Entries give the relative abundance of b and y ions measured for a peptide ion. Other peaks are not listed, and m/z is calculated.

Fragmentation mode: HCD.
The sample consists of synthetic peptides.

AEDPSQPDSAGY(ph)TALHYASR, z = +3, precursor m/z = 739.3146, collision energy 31
175.119, 4 [y1] | 201.087, 11 [b2] | 316.114, 9 [b3] | 333.188, 2 [y3] | 496.251, 9 [y4]
609.769, 5 [y10^2] | 628.257, 10 [b6] | 633.310, 10 [y5] | 645.287, 6 [y11^2] | 688.803, 13 [y12^2]
746.317, 6 [y13^2] | 794.843, 100 [y14^2] | 817.432, 2 [y7] | 902.389, 8 [y16^2] | 918.479, 6 [y8]
950.915, 12 [y17^2] | 1008.428, 2 [y18^2] | 1161.509, 1 [y9] | 1218.530, 7 [y10] | 1376.599, 4 [y12]
1588.679, 5 [y14]

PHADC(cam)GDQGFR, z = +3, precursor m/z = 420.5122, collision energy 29
175.119, 43 [y1] | 211.095, 14 [b4^2] | 235.119, 57 [b2] | 291.110, 4 [b5^2] | 306.156, 9 [b3]
319.621, 5 [b6^2] | 322.187, 26 [y2] | 377.135, 12 [b7^2] | 379.209, 100 [y3] | 421.183, 52 [b4]
507.267, 67 [y4] | 581.214, 8 [b5] | 622.294, 18 [y5] | 638.235, 28 [b6] | 679.316, 10 [y6]
753.262, 12 [b7]

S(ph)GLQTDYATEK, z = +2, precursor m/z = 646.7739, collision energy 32
147.113, 23 [y1] | 225.027, 6 [b2] | 276.155, 17 [y2] | 338.111, 37 [b3] | 377.203, 45 [y3]
448.240, 24 [y4] | 611.304, 29 [y5] | 726.330, 29 [y6] | 827.378, 70 [y7] | 955.437, 100 [y8]

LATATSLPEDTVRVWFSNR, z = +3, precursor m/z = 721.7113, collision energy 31
175.119, 4 [y1] | 185.128, 16 [b2] | 286.176, 9 [b3] | 357.213, 4 [b4] | 376.194, 2 [y3]
458.261, 1 [b5] | 523.262, 1 [y4] | 582.817, 12 [y9^2] | 640.331, 8 [y10^2] | 678.362, 2 [b13^2]
704.852, 1 [y11^2] | 709.342, 2 [y5] | 753.378, 100 [y12^2] | 809.920, 19 [y13^2] | 853.436, 55 [y14^2]
903.960, 63 [y15^2] | 939.479, 32 [y16^2] | 990.003, 34 [y17^2] | 995.007, 2 [b18^2] | 1025.521, 10 [y18^2]

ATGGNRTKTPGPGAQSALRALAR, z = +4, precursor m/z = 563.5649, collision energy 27
173.092, 15 [b2] | 404.239, 23 [y12^3] | 444.238, 46 [b9^2] | 455.597, 100 [y14^3] | 489.279, 23 [y15^3]
557.328, 8 [y11^2] | 605.854, 38 [y12^2] | 634.365, 31 [y13^2] | 682.891, 77 [y14^2] | 693.723, 69 [y21^3]
727.405, 8 [y22^3] | 786.422, 15 [b8] | 887.469, 15 [b9]

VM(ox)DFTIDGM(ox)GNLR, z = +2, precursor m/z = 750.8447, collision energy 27
175.119, 9 [y1] | 247.111, 50 [b2] | 288.203, 7 [y2] | 362.138, 59 [b3] | 459.267, 20 [y4]
509.206, 21 [b4] | 610.254, 13 [b5] | 663.324, 50 [y6] | 701.310, 12 [y12^2] | 723.338, 4 [b6]
778.351, 88 [y7] | 838.365, 5 [b7] | 891.435, 70 [y8] | 992.483, 91 [y9] | 1139.551, 33 [y10]
1254.578, 100 [y11]

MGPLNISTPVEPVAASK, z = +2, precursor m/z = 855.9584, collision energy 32
147.113, 5 [y1] | 189.069, 3 [b2] | 234.145, 13 [y2] | 286.122, 44 [b3] | 305.182, 13 [y3]
376.219, 26 [y4] | 399.206, 6 [b4] | 475.287, 2 [y5] | 513.249, 14 [b5] | 572.340, 100 [y6]
626.333, 19 [b6] | 701.383, 17 [y7] | 713.365, 3 [b7] | 761.927, 4 [y15^2] | 800.451, 3 [y8]
814.413, 3 [b8] | 897.504, 79 [y9] | 998.552, 24 [y10] | 1085.584, 81 [y11] | 1139.577, 2 [b11]
1198.668, 21 [y12] | 1312.711, 18 [y13] | 1425.795, 3 [y14]

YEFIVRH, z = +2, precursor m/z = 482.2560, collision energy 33
156.077, 76 [y1] | 293.113, 51 [b2] | 312.178, 13 [y2] | 336.203, 12 [y5^2] | 411.246, 33 [y3]
440.182, 6 [b3] | 524.330, 26 [y4] | 671.399, 100 [y5] | 800.441, 26 [y6]

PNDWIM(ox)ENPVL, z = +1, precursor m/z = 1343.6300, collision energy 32
212.103, 17 [b2] | 231.170, 2 [y2] | 327.130, 100 [b3] | 328.223, 18 [y3] | 442.266, 5 [y4]
513.209, 97 [b4] | 626.293, 57 [b5] | 773.329, 24 [b6] | 902.371, 37 [b7] | 1016.414, 29 [b8]
1113.467, 7 [b9]